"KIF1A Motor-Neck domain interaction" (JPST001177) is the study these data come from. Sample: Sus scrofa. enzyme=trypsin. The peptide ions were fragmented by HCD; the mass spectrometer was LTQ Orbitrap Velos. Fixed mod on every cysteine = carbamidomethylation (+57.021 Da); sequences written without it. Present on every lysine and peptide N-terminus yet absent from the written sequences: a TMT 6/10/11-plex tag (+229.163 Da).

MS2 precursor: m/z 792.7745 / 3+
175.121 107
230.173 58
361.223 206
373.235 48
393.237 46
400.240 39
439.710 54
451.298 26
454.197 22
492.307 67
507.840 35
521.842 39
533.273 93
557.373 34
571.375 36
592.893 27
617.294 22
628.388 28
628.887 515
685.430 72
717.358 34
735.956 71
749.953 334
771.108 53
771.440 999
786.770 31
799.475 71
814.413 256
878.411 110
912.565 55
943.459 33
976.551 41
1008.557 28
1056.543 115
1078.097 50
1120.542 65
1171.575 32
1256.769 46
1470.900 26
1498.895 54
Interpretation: YVPRAILVDLEPGTM(ox)DSVR (confidence 70%); else YVPRAILVDLEP(ox)GTMDSVR (confidence 25%)
The site of the modification is ambiguous.
Peak annotations (top candidate): prec-CH4SO+++ = 771.44; b9++ = 628.89; b11++ = 749.95; y8-CH4SO = 814.41; y3 = 361.22; y10-CH4SO = 1056.54; y8 = 878.41; y1 = 175.12; b10++ = 685.43; b5-NH3 = 799.48; b2 = 492.31; y10 = 1120.54; tag ion = 230.17; b6-NH3 = 912.57; y8++ = 439.71; b11 = 1498.90; b4++ = 373.24; b9 = 1256.77; b1 = 393.24; b7++ = 521.84; b5-NH3++ = 400.24; b8++ = 571.38; y7-CH4SO = 717.36; y9-CH4SO = 943.46; y11-CH4SO = 1171.58; prec-H2O+++ = 786.77; a11 = 1470.90